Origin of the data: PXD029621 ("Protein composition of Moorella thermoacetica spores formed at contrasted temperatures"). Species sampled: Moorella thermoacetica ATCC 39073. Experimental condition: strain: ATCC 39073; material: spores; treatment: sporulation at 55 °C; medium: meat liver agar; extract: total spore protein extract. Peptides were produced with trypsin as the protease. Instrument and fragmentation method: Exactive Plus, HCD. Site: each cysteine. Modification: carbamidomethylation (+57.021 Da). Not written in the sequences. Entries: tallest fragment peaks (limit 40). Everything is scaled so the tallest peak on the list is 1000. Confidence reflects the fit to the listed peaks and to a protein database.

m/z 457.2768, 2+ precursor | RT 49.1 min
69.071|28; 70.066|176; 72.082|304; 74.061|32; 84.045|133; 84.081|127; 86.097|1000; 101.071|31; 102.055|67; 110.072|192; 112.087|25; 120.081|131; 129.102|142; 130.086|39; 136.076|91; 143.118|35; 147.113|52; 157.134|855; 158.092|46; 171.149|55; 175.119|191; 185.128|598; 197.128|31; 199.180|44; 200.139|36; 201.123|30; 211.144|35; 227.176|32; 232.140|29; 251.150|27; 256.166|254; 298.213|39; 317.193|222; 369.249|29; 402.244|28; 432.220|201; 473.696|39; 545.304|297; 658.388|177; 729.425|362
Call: ALALLDAAR (confident, 99%)
Modified residues: none | Molecular formula: C40H72N12O12 | Calculated mass: 912.5393 Da | Mass error: -0.2 ppm | Intensity explained: 70% | Bonds covered: 6 of 8 | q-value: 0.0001 | Measured neutral mass: 912.539 Da | Residues whose order the peaks leave open: A1-L2
Marked peaks: immonium L/I 86.097; immonium R-NH3 112.087; a2+ 157.134; y1-NH3+ 158.092; y1+ 175.119; b2+ 185.128; int LL-CO 199.180; int LL 227.176; b3+ 256.166; int LAL 298.213; y3+ 317.193; b4+ 369.249; y4+ 432.220; y5+ 545.304; y6+ 658.388; y7+ 729.425